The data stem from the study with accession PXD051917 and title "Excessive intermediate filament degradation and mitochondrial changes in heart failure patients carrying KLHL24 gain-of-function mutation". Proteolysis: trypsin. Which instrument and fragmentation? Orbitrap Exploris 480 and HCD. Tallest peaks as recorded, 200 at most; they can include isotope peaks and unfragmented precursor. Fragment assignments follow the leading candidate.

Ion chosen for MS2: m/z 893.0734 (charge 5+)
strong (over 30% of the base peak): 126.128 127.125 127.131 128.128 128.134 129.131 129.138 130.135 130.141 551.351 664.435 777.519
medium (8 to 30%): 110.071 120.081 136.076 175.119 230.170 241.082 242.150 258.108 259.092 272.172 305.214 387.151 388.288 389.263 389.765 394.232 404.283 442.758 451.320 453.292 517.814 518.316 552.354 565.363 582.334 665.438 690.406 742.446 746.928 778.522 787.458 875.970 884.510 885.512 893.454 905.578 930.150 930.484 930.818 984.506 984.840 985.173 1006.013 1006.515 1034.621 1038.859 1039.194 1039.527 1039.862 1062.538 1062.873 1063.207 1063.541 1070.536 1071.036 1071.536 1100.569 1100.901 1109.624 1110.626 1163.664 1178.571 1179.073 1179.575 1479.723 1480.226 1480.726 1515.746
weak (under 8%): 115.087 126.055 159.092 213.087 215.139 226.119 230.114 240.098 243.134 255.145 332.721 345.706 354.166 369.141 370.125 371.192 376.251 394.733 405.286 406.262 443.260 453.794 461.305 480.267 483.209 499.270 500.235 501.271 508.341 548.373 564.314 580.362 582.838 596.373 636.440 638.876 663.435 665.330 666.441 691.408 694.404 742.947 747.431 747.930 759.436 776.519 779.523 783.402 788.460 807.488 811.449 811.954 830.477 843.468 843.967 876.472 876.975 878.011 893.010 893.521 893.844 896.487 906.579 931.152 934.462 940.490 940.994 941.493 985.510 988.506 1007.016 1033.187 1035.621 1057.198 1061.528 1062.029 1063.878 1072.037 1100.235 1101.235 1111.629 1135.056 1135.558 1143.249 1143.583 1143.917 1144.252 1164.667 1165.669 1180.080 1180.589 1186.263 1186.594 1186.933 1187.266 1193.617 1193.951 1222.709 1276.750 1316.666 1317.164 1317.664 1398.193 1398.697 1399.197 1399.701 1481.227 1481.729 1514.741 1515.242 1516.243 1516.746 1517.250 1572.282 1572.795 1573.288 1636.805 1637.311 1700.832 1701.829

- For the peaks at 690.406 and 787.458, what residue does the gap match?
  The match is proline (P): gap 97.052, residue mass 97.053.

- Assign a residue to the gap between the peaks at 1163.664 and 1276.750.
  A residue mass of 113.084, that of leucine or isoleucine (L/I), matches the observed gap of 113.086.

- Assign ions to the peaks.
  [(110.07, "imm(H)"), (120.08, "imm(F)"), (126.13, "reporter ion"), (127.13, "reporter ion"), (127.13, "reporter ion"), (128.13, "reporter ion"), (128.13, "reporter ion"), (129.13, "reporter ion"), (129.14, "reporter ion"), (130.14, "reporter ion"), (130.14, "reporter ion"), (136.08, "imm(Y)"), (175.12, "y1"), (215.14, "int(EL-CO)"), (226.12, "int(PQ)"), (230.11, "int(QE-CO)"), (240.10, "int(QE-H2O)"), (241.08, "int(EE-H2O)"), (242.15, "int(LQ)"), (243.13, "int(EL)"), (255.15, "y2-NH3"), (258.11, "int(QE)"), (259.09, "int(EE)"), (272.17, "y2"), (305.21, "intact tag"), (345.71, "y6^2"), (369.14, "int(QEE-H2O)"), (371.19, "int(LQE)"), (387.15, "int(QEE)"), (394.23, "y7^2"), (394.73, "y7^2+i"), (404.28, "b1"), (405.29, "b1+i"), (442.76, "y8^2"), (443.26, "y8^2+i"), (480.27, "y4"), (500.24, "int(LQEE)"), (551.35, "b2"), (552.35, "b2+i"), (596.37, "int(YK[+304.2071])"), (636.44, "a3"), (664.44, "b3"), (665.44, "b3+i"), (666.44, "b3+2i"), (690.41, "y6"), (691.41, "y6+i"), (746.93, "y13^2"), (747.43, "y13^2+i"), (747.93, "y13^2+2i"), (759.44, "int(YYK[+304.2071])"), (777.52, "b4"), (778.52, "b4+i"), (779.52, "b4+2i"), (787.46, "y7"), (788.46, "y7+i"), (811.45, "y14^2"), (811.95, "y14^2+i"), (830.48, "int(AYYK[+304.2071])"), (875.97, "y15^2"), (876.47, "y15^2+i"), (876.98, "y15^2+2i"), (884.51, "y8"), (885.51, "y8+i"), (905.58, "b5"), (906.58, "b5+i"), (930.15, "y21^3"), (930.48, "y21^3+i"), (930.82, "y21^3+2i"), (931.15, "y21^3+3i"), (940.49, "y16^2"), (940.99, "y16^2+i"), (941.49, "y16^2+2i"), (984.51, "y22^3"), (984.84, "y22^3+i"), (985.17, "y22^3+2i"), (985.51, "y22^3+3i"), (1006.01, "y17^2"), (1006.52, "y17^2+i"), (1007.02, "y17^2+2i"), (1034.62, "b6"), (1035.62, "b6+i"), (1038.86, "y23^3"), (1039.19, "y23^3+i"), (1039.53, "y23^3+2i"), (1039.86, "y23^3+3i"), (1061.53, "y18-H2O^2"), (1062.03, "y18-NH3^2"), (1062.54, "y24^3"), (1062.87, "y24^3+i"), (1063.21, "y24^3+2i"), (1063.54, "y24^3+3i"), (1070.54, "y18^2"), (1071.04, "y18^2+i"), (1071.54, "y18^2+2i"), (1072.04, "y18^2+3i"), (1100.24, "y25^3"), (1100.57, "y25^3+i"), (1100.90, "y25^3+2i"), (1101.24, "y25^3+3i"), (1109.62, "y10"), (1110.63, "y10+i"), (1111.63, "y10+2i"), (1135.06, "y19^2"), (1135.56, "y19^2+i"), (1143.25, "y26^3"), (1143.58, "y26^3+i"), (1143.92, "y26^3+2i"), (1144.25, "y26^3+3i"), (1163.66, "b7"), (1164.67, "b7+i"), (1165.67, "b7+2i"), (1178.57, "y20^2"), (1179.07, "y20^2+i"), (1179.58, "y20^2+2i"), (1180.08, "y20^2+3i"), (1186.26, "y27^3"), (1186.59, "y27^3+i"), (1186.93, "y27^3+2i"), (1187.27, "y27^3+3i"), (1222.71, "y11"), (1276.75, "b8")]

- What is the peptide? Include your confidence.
  [+304.2071]-VFLLQEELAYYK[+304.2071]SEEMEEENRIPQPPPIAHPR [very high, 99%]

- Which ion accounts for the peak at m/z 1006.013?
  The ion at m/z 1006.013 is y17^2, corresponding to the last 17 residues (MEEENRIPQPPPIAHPR), charge 2+.

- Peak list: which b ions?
  b1, b2, b3, b4, b5, b6, b7 and b8.

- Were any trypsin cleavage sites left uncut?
  2 skipped, after K12 and R21.